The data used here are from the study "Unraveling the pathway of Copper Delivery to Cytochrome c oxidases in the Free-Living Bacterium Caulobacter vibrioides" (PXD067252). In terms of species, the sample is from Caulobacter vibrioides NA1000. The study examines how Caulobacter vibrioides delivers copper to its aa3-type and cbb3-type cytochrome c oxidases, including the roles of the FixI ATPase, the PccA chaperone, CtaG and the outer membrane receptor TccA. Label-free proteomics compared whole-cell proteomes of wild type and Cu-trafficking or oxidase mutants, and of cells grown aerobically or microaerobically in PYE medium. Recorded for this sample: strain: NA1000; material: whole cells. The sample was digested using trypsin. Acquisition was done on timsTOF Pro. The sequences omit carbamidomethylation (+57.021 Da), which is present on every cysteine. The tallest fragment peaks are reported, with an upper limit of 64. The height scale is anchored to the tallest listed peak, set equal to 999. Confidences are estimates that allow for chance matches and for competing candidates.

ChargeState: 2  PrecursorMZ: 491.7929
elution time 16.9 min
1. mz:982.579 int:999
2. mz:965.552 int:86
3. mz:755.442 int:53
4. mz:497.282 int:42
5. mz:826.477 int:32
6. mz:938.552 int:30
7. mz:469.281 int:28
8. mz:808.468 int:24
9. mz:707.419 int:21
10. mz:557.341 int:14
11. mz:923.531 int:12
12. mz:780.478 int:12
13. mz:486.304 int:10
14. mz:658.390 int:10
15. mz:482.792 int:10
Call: RAPTAPLTR, high, 99%
PTMs: none | Mass error: -0.7 ppm | Share of listed intensity explained: 90% | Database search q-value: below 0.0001 | Order not shown by the fragments: P6-L7
Matched peaks:
469.281	y4-NH3
482.792	precursor-H2O++
486.304	y4
497.282	b5
557.341	y5
658.390	y6
707.419	b7
755.442	y7
808.468	b8
826.477	y8
982.579	precursor